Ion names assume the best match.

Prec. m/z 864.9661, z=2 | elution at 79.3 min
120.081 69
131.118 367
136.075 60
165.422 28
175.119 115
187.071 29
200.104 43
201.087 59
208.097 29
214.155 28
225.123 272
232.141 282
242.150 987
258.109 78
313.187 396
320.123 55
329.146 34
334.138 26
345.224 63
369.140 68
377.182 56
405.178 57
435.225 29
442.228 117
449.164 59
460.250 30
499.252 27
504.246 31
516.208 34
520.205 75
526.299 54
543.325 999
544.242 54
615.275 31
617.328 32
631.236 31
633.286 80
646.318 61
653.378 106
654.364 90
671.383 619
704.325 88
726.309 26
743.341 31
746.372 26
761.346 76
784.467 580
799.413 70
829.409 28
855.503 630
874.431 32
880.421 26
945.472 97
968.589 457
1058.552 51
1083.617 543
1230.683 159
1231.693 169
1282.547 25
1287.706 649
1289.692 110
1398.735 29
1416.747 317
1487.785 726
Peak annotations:
| m/z | ion |
|---|---|
| 175.12 | y1 +R |
| 232.14 | y2 +G |
| 345.22 | y3 +L |
| 543.33 | y5 +PT |
| 671.38 | y6 +Q |
| 784.47 | y7 +I |
| 855.50 | y8 +A |
| 968.59 | y9 +L |
| 1083.62 | y10 +D |
| 1230.68 | y11 +F |
| 1287.71 | y12 +G |
| 1416.75 | y13 +E |
| 1487.79 | y14 +A |
| 242.15 | b2 +LQ |
| 313.19 | b3 +A |
| 442.23 | b4 +E |
| 499.25 | b5 +G |
| 646.32 | b6 +F |
| 761.35 | b7 +D |
| 874.43 | b8 +L |
| 945.47 | b9 +A |
| 1058.55 | b10 +I |
| 526.30 | y5-NH3 |
| 653.38 | y6-H2O |
| 1398.74 | y13-H2O |
| 799.41 | y15-H2O(2+) |
| 225.12 | b2-NH3 |
| 743.34 | b7-H2O |
| 214.16 | a2 |
| 187.07 | int EG |
| 200.10 | int QA |
| 201.09 | int AE |
| 258.11 | int AEG |
| 320.12 | int GFD |
| 329.15 | int QAE |
| 334.14 | int EGF |
| 405.18 | int AEGF |
| 449.16 | int EGFD |
| 120.08 | imm F |
| 1231.69 | y11 M+1 |
Peptide call: LQAEGFDLAIQPTLGR (99%)
Modifications: none
Molecular formula: C77H125N21O24
Monoisotopic mass: 1727.9206 Da
Bonds covered: 13 of 15
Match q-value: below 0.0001
Neutral mass: 1727.918 Da
Order not fixed by the main ion series: L1-Q2, P12-T13

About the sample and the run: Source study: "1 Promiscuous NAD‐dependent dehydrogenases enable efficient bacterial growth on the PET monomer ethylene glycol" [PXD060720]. The sample is from Paracoccus denitrificans SD1. The proteins had been digested by trypsin. MS/MS on Orbitrap Exploris 480, fragmentation by HCD.